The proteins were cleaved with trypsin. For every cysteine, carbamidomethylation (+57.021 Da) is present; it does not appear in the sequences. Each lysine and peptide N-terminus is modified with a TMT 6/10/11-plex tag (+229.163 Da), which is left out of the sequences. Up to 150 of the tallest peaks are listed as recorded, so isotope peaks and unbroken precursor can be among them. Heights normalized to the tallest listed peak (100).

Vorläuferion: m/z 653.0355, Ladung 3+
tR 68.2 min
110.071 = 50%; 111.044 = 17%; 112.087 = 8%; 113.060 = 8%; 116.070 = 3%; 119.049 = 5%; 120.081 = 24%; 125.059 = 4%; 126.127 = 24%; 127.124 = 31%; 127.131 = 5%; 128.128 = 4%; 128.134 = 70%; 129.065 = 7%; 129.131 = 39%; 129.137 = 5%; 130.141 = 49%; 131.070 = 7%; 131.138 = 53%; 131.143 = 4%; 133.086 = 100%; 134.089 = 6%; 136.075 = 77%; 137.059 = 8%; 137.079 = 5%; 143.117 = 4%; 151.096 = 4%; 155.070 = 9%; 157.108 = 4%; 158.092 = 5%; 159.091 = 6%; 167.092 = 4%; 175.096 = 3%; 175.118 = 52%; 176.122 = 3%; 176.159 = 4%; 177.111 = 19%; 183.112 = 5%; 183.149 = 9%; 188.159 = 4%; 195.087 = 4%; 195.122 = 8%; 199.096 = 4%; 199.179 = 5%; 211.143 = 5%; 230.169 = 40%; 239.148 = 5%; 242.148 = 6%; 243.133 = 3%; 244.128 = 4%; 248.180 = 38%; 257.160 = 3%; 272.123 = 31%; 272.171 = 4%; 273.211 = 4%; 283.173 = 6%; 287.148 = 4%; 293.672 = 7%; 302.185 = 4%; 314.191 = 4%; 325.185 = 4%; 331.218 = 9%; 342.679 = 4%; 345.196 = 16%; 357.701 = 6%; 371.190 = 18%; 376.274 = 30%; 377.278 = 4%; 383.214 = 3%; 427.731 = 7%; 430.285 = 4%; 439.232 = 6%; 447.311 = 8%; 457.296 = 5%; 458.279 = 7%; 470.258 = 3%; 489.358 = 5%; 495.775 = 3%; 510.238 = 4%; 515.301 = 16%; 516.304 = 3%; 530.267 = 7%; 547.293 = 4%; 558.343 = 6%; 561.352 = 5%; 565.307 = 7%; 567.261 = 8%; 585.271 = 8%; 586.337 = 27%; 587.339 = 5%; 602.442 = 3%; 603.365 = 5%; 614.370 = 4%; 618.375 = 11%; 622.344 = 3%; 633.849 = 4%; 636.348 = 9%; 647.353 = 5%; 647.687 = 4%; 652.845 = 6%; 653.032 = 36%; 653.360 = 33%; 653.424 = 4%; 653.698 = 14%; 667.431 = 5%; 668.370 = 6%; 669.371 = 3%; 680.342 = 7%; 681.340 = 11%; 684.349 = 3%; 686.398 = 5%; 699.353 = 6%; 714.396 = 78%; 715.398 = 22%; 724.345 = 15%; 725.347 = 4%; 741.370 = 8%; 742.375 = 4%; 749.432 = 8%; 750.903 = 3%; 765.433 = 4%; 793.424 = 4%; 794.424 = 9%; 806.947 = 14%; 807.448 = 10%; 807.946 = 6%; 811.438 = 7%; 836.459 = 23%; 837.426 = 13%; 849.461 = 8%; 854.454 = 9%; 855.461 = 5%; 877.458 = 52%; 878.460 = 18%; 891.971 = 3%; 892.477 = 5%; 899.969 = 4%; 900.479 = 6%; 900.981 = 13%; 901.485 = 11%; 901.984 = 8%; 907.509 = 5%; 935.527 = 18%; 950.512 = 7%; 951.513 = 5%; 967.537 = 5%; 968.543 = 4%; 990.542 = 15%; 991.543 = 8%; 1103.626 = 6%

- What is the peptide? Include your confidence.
  DIGAQYIIIGHSERR
Certainty: good

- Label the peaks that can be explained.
  110.07,imm(H)
112.09,imm(R-17)
126.13,reporter
127.12,reporter
127.13,reporter
128.13,reporter
128.13,reporter
129.07,GA internal
129.13,reporter
129.14,reporter
130.14,reporter
131.14,reporter
131.14,reporter
136.08,imm(Y)
137.08,imm(Y) 13C
157.11,y1-18
158.09,y1-17
167.09,GH-28 internal
175.12,y1
176.12,y1 13C
195.09,GH internal
230.17,tag ion
242.15,IGA internal
314.19,y2-17
331.22,y2
342.68,y5^2+
345.20,b1
371.19,y6^2+
427.73,y7^2+
430.29,a2
458.28,b2
510.24,HSER internal
515.30,b3
516.30,b3 13C
530.27,y4-17
547.29,y4
558.34,a4
586.34,b4
587.34,b4 13C
622.34,y10^2+
647.35,parent-17^3+
647.69,parent-17^3+ 13C
653.03,parent^3+
684.35,y5
686.40,a5
714.40,b5
715.40,b5 13C
724.35,y6-17
725.35,y6-17 13C
741.37,y6
742.38,y6 13C
806.95,y14^2+
807.45,y14^2+ 13C
807.95,y14^2+ 13C2
837.43,y7-17
849.46,a6
854.45,y7
855.46,y7 13C
877.46,b6
878.46,b6 13C
950.51,y8-17
951.51,y8-17 13C
967.54,y8
968.54,y8 13C
990.54,b7
991.54,b7 13C
1103.63,b8